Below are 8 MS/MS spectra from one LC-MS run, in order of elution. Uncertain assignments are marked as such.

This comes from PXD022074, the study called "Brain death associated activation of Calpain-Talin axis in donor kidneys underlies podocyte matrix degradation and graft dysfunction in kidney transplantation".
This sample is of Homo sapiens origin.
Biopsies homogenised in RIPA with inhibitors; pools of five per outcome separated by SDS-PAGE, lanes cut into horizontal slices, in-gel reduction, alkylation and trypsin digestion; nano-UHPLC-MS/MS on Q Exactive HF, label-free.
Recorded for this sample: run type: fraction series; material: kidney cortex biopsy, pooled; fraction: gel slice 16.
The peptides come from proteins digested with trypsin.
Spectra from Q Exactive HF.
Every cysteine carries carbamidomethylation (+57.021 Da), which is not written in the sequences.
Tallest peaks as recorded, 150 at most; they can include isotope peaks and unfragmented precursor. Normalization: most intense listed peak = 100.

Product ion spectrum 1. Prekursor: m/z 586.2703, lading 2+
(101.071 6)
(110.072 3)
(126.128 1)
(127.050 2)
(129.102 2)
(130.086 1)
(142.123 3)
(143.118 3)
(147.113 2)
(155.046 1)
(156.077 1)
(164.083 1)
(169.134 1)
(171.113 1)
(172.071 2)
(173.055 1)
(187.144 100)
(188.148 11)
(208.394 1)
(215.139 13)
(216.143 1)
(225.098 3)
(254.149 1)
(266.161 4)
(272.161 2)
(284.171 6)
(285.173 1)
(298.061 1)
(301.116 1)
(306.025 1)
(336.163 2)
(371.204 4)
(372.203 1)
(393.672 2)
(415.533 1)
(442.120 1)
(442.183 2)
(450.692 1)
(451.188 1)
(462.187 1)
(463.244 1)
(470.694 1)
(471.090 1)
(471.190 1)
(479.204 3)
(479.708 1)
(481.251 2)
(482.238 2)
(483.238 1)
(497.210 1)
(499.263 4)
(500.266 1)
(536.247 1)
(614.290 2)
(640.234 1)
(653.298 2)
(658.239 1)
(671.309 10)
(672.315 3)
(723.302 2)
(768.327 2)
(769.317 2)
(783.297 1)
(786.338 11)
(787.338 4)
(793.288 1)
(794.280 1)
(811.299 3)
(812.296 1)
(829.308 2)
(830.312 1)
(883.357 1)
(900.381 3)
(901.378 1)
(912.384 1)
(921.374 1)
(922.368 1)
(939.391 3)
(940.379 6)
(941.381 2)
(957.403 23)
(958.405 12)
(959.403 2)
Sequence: TIGNN(+0.98)GDQSHK
Match probability: 99%
Backbone bonds with an ion: 9 of 10; Source protein: Dehydrogenase/reductase SDR family member 7 (DHRS7, Q9Y394); Location: 253-263
Marked peaks: a2 = 187.144; y9 = 957.403; b2 = 215.139; y9 isotope = 958.405; y7 = 786.338; a2 isotope = 188.148; y6 = 671.309; imm. Q = 101.071; y2 = 284.171; y9-NH3 = 940.379; y3 = 371.204; y7 isotope = 787.338; y4 = 499.263; y2-H2O = 266.161; internal IG-CO = 143.118; imm. H = 110.072; y9-H2O = 939.391; internal SH = 225.098; y8 = 900.381; y6 isotope = 672.315; y9 2+ = 479.204; y4-NH3 = 482.238; y7-NH3 = 769.317; y9 2nd isotope = 959.403; internal GN = 172.071; y7-H2O = 768.327; b3 = 272.161; y4-H2O = 481.251; y1 = 147.113; y9-NH3 isotope = 941.381; y8-NH3 2+ = 442.183; y1-H2O = 129.102; y6-H2O = 653.298; y7 2+ = 393.672; y6 2+ = 336.163; y5 = 614.290; internal IG = 171.113; y9-NH3 2+ = 470.694; y8-NH3 = 883.357; y1-NH3 = 130.086; y9 2+ isotope = 479.708; y8 2+ = 450.692; internal N(+0.98)G = 173.055; y2 isotope = 285.173; y4 isotope = 500.266; y4-NH3 isotope = 483.238; y8 isotope = 901.378; b3-H2O = 254.149; b2 isotope = 216.143; internal GDQ = 301.116

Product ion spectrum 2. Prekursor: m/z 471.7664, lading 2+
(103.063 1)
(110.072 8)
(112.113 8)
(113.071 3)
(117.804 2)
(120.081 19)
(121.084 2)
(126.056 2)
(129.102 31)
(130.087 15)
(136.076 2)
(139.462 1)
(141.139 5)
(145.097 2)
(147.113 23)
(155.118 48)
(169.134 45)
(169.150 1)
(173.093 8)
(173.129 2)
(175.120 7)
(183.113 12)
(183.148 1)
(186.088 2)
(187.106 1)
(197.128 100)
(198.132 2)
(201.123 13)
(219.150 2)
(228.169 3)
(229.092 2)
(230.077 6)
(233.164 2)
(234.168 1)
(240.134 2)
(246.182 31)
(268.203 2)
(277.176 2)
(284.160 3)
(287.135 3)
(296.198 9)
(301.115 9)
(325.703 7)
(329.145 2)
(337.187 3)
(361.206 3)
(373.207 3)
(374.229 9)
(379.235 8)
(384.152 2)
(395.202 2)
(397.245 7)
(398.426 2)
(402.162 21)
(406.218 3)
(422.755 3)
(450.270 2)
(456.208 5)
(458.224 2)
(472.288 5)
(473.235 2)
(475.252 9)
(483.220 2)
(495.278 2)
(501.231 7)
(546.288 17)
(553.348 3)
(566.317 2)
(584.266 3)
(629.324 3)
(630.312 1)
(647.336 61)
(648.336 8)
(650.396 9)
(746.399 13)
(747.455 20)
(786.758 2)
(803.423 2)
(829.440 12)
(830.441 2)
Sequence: (+26.02)-LGVTANDVK
Match probability: 85%
Backbone bonds with an ion: 8 of 8; Source protein: Malate dehydrogenase, cytoplasmic (MDH1, P40925); Location: 171-179
Marked peaks: b2 = 197.128; y6 = 647.336; a2 = 169.134; y1-H2O = 129.102; y2 = 246.182; y1 = 147.113; internal TAND = 402.162; y5 = 546.288; y1-NH3 = 130.087; internal VT = 201.123; y7 = 746.399; internal VT-H2O = 183.113; internal AND = 301.115; y4 = 475.252; b3 = 296.198; b4-H2O = 379.235; y6 isotope = 648.336; internal TA = 173.093; a1 = 112.113; b4 = 397.245; internal ND = 230.077; y3 = 361.206; internal TAN = 287.135; y6-H2O = 629.324; y2-H2O = 228.169; b5-H2O = 450.270; internal NDV = 329.145; y8 = 803.423; y4-NH3 = 458.224; b2 isotope = 198.132; a3 = 268.203; internal TA-CO = 145.097; internal AN = 186.088; internal VT-CO = 173.129; y6-NH3 = 630.312

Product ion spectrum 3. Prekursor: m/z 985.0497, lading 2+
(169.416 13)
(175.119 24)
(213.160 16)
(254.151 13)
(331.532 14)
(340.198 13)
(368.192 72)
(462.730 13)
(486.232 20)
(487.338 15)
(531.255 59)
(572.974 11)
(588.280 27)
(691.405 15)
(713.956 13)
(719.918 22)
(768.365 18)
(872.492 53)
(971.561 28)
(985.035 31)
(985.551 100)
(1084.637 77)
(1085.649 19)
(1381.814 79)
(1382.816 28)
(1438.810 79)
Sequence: (+26.02)-LGGNYGPTVLVQQEALKR
Match probability: 90%
Backbone bonds with an ion: 9 of 17; Source protein: Branched-chain-amino-acid aminotransferase, mitochondrial (BCAT2, O15382); Location: 230-247
Marked peaks: y12 = 1381.814; y13 = 1438.810; y9 = 1084.637; b4 = 368.192; b5 = 531.255; y7 = 872.492; y12 isotope = 1382.816; y8 = 971.561; b6 = 588.280; y1 = 175.119; y13 2+ = 719.918; y9 isotope = 1085.649; b8-H2O = 768.365; internal VL = 213.160; y12 2+ = 691.405; y4 = 487.338; a4 = 340.198; b3 = 254.151

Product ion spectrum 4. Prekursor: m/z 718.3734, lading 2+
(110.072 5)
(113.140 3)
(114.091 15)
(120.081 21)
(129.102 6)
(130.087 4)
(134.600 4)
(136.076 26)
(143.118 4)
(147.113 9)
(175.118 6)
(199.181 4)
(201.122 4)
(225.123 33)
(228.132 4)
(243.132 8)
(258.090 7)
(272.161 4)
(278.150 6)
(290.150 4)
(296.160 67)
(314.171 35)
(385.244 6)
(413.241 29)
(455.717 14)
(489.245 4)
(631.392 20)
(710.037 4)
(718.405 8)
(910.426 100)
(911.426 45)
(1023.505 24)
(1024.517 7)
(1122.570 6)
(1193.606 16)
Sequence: (+42.01)-VTAVIPCFPYAR
Match probability: 40%
Marked peaks: y7 = 910.426; b3-H2O = 296.160; y7 isotope = 911.426; b3 = 314.171; b2-H2O = 225.123; b4 = 413.241; imm. Y = 136.076; y8 = 1023.505; imm. F = 120.081; y10 = 1193.606; a1 = 114.091; y7 2+ = 455.717; b2 = 243.132; internal PC = 258.090; y8 isotope = 1024.517; y1 = 175.118; y9 = 1122.570; a4 = 385.244; y4-NH3 = 489.245; internal TAV = 272.161

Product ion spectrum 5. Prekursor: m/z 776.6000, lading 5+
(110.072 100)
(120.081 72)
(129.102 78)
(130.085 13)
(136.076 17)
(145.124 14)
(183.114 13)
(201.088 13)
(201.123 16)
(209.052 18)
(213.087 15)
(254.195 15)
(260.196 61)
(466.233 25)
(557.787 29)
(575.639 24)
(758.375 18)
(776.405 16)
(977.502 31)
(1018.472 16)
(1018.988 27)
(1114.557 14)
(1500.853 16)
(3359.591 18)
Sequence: EVKDKHPDLPLAVYHVSGEFAMLWHGAQAGAFDLK via the M+2 peak
Match probability: 60%
Marked peaks: imm. H = 110.072; y1-H2O = 129.102; imm. F = 120.081; y2 = 260.196; y10 = 977.502; y11 2+ = 557.787; b8-H2O 2+ = 466.233; imm. Y = 136.076; y19 2+ = 1018.472; a2 = 201.123; internal PD = 213.087; y11 = 1114.557; y1-NH3 = 130.085

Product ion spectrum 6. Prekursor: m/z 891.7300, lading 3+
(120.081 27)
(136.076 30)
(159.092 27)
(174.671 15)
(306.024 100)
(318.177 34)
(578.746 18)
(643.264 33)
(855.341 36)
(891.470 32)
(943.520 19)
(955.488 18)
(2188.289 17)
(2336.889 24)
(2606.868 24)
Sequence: MNHM(+15.99)LPDPGTWEEYFETFINGK via the M+1 peak
Match probability: 30%
Next best: M(+15.99)NHMLPDPGTWEEYFETFINGK via the M+1 peak 30%
The site of the modification is ambiguous.
Marked peaks (top candidate): b7 = 855.341; y3 = 318.177; b5 = 643.264; imm. Y = 136.076; imm. W = 159.092; imm. F = 120.081; y8 = 955.488

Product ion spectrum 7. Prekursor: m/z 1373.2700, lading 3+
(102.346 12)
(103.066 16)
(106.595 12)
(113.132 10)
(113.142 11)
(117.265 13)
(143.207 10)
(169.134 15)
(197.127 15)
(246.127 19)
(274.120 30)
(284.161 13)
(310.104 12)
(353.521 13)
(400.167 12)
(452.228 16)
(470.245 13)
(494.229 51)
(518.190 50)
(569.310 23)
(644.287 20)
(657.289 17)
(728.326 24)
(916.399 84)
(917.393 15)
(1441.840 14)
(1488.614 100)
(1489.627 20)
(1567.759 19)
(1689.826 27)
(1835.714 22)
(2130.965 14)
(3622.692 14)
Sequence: CIEDLPAACMLGPEGVPVSWVTMDPSCEVGMAYSMEK via the M+1 peak
Match probability: 60%
Marked peaks: y13 = 1488.614; y8 = 916.399; y4 = 494.229; b4 = 518.190; b2 = 274.120; b6 = 728.326; internal PVSWV = 569.310; y16 = 1835.714; y13 isotope = 1489.627; internal PAACML = 644.287; a2 = 246.127; y5 = 657.289; internal VP = 197.127; internal VP-CO = 169.134; internal PVS = 284.161; internal PAAC = 400.167

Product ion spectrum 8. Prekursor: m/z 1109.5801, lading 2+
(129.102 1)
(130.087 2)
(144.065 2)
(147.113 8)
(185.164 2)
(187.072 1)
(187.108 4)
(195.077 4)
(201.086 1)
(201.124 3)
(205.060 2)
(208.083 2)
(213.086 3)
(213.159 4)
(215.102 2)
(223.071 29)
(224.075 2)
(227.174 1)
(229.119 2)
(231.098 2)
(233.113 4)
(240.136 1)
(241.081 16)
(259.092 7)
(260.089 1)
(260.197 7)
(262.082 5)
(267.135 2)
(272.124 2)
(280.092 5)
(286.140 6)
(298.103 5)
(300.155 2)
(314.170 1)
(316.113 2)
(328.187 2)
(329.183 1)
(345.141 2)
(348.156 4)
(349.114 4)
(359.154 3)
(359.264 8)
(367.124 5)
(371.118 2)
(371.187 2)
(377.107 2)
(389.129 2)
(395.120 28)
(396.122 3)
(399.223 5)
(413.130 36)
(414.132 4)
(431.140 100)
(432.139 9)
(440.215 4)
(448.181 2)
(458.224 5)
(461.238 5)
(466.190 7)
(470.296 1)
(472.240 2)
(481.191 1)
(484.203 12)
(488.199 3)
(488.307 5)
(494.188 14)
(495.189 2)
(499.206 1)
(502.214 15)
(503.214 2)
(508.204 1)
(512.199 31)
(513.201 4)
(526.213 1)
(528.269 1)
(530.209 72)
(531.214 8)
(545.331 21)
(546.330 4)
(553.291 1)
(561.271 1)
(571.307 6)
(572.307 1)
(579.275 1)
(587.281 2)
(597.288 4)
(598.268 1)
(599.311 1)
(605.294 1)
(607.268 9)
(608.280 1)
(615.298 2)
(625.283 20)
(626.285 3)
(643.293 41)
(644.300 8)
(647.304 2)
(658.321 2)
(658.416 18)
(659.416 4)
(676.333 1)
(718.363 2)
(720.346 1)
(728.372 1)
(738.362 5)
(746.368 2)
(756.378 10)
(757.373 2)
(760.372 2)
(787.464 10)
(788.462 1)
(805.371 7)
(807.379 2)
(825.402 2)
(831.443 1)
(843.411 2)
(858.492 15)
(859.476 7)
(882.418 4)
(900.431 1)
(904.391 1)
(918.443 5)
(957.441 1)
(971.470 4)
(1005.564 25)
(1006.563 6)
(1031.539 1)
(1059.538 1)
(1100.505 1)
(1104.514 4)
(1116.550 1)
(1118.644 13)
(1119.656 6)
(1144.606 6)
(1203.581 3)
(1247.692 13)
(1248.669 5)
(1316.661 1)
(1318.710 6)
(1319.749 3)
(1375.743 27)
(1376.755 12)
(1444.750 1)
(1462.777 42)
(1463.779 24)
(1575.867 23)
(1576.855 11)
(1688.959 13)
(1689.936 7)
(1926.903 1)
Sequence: (+42.01)-ESGDVLLSGAEIFAELGEVIK
Match probability: 85%
Backbone bonds with an ion: 19 of 20; Source protein: Ketimine reductase mu-crystallin (CRYM, Q14894); Location: 257-277
Marked peaks: b4 = 431.140; b5 = 530.209; y14 = 1462.777; b6 = 643.293; b4-H2O = 413.130; b5-H2O = 512.199; y13 = 1375.743; y9 = 1005.564; y14 isotope = 1463.779; y15 = 1575.867; y5 = 545.331; b6-H2O = 625.283; y6 = 658.416; b2-H2O = 241.081; y8 = 858.492; a5 = 502.214; y16 = 1688.959; y10 = 1118.644; y11 = 1247.692; y13 isotope = 1376.755; b7 = 756.378; y7 = 787.464; b4 isotope = 432.139; b6 isotope = 644.300; y1 = 147.113; b5 isotope = 531.214; y3 = 359.264; y2 = 260.197; b2 = 259.092; y10 isotope = 1119.656; internal GEV = 286.140; y9 isotope = 1006.563; y12 = 1318.710; b7-H2O = 738.362; y4 = 488.307; b3-H2O = 298.103; internal AEIF = 461.238; internal LGEV = 399.223; b9-H2O = 882.418; b4-H2O isotope = 414.132; internal VL = 213.159; y5 isotope = 546.330; b5-H2O isotope = 513.201; internal DV-CO = 187.108; internal FAE = 348.156; b10 = 971.470; y6 isotope = 659.416; internal LS = 201.124; internal SGDV = 359.154; b6-H2O isotope = 626.285; b3 = 316.113; internal DVL = 328.187; b8 = 843.411; internal EV = 229.119; y1-NH3 = 130.087; internal ELG = 300.155; a2 = 231.098; a1 = 144.065; b8-H2O = 825.402; a6 = 615.298; internal VL-CO = 185.164; internal SGAE = 345.141; internal GDV = 272.124; internal DV = 215.102; a5 isotope = 503.214; internal AEI = 314.170; y7 isotope = 788.462; y14-H2O = 1444.750; internal LSGA = 329.183; internal SGD = 260.089; b11 = 1100.505; internal AE = 201.086; b9 = 900.431; y4-H2O = 470.296; y1-H2O = 129.102; internal GE = 187.072; internal LL = 227.174